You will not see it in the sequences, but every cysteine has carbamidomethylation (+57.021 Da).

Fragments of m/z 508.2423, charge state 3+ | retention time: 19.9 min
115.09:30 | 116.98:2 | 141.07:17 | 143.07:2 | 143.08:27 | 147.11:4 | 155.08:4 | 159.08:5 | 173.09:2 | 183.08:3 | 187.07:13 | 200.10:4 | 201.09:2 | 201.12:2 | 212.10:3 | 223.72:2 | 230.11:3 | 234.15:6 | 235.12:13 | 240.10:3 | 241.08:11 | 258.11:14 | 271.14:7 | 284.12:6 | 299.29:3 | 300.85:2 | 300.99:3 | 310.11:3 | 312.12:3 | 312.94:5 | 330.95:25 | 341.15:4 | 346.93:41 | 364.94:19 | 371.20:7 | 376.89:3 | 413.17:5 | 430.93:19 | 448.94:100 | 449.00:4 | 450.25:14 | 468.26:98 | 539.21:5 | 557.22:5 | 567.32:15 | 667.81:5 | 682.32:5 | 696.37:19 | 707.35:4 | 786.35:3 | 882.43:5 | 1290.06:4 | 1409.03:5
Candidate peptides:
1. AAQESGPGEEVPHSK [99%]
Mods: none
Precursor mass error: -0.6 ppm
Backbone bonds with an ion: 9 of 14
Taxon: Homo sapiens
Measured neutral mass: 1521.705 Da
Explained peaks:
115.09:30 <a2> | 116.98:2 <n/a> | 141.07:17 <n/a> | 143.07:2 <n/a> | 143.08:27 <b2> | 147.11:4 <y1> | 155.08:4 <n/a> | 159.08:5 <n/a> | 173.09:2 <n/a> | 183.08:3 <n/a> | 187.07:13 <n/a> | 200.10:4 <n/a> | 201.09:2 <n/a> | 201.12:2 <n/a> | 212.10:3 <internal-GPG> | 223.72:2 <n/a> | 230.11:3 <n/a> | 234.15:6 <y2> | 235.12:13 <n/a> | 240.10:3 <n/a> | 241.08:11 <n/a> | 258.11:14 <n/a> | 271.14:7 <b3> | 284.12:6 <internal-PGE> | 299.29:3 <n/a> | 300.85:2 <n/a> | 300.99:3 <n/a> | 310.11:3 <n/a> | 312.12:3 <n/a> | 312.94:5 <n/a> | 330.95:25 <n/a> | 341.15:4 <internal-GPGE> | 346.93:41 <n/a> | 364.94:19 <n/a> | 371.20:7 <y3> | 376.89:3 <n/a> | 413.17:5 <internal-PGEE> | 430.93:19 <n/a> | 448.94:100 <n/a> | 449.00:4 <n/a> | 450.25:14 <y4-H2O> | 468.26:98 <y4> | 539.21:5 <n/a> | 557.22:5 <n/a> | 567.32:15 <y5> | 667.81:5 <n/a> | 682.32:5 <y13-NH3++> | 696.37:19 <y6> | 707.35:4 <n/a> | 786.35:3 <n/a> | 882.43:5 <y8> | 1290.06:4 <n/a> | 1409.03:5 <n/a>

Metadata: The biological source of the sample is Homo sapiens. The experiment used HCD for fragmentation.